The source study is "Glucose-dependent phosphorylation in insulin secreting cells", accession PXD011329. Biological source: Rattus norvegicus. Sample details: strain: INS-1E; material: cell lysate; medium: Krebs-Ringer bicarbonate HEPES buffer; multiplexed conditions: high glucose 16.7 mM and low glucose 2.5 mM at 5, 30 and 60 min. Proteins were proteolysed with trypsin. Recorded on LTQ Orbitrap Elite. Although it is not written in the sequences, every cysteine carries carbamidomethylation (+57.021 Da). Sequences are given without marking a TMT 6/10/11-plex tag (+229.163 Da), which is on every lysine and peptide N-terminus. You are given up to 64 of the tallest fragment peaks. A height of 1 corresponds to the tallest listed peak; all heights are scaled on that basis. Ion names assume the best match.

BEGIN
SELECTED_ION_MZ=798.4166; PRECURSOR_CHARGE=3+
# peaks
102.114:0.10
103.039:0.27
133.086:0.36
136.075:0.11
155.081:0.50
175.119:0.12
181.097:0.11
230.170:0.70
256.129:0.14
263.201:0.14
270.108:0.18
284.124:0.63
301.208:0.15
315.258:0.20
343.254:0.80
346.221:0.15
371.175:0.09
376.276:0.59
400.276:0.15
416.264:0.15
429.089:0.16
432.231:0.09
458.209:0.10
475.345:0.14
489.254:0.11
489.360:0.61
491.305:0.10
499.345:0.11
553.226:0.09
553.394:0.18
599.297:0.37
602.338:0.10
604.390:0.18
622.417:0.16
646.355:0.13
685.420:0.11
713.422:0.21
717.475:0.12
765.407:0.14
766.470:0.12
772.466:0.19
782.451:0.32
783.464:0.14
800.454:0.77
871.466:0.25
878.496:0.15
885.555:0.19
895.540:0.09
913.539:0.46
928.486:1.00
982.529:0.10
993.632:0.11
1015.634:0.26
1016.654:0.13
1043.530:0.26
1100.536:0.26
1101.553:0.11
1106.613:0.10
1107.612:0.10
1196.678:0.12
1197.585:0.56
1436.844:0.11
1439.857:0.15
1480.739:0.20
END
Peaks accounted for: 928.486 y8, 343.254 b1, 800.454 b5, 230.170 whole tag, 284.124 int PGE, 1197.585 y11, 155.081 int PG, 913.539 b6, 599.297 y11 2+, 782.451 b5-H2O, 1100.536 y10, 871.466 y7, 713.422 b4, 315.258 a1, 270.108 int PGN(+0.98), 553.394 b3, 416.264 y3, 646.355 y5, 175.119 y1, 458.209 int PLCS, 371.175 int PLC, 553.226 int PGEPGN(+0.98)
Potential peptides: {"LPLCSLPGEPGN(+0.98)GPQTELQR": "99%"}
Mods: deamidation on N12
Precursor mass error: +0.8 ppm
Share of listed intensity explained: 53%
Source protein: Ataxin 7-like 3B (Atxn7l3b, A0ABK0L834)
Position in protein: 72-91
Precursor neutral mass: 2392.228 Da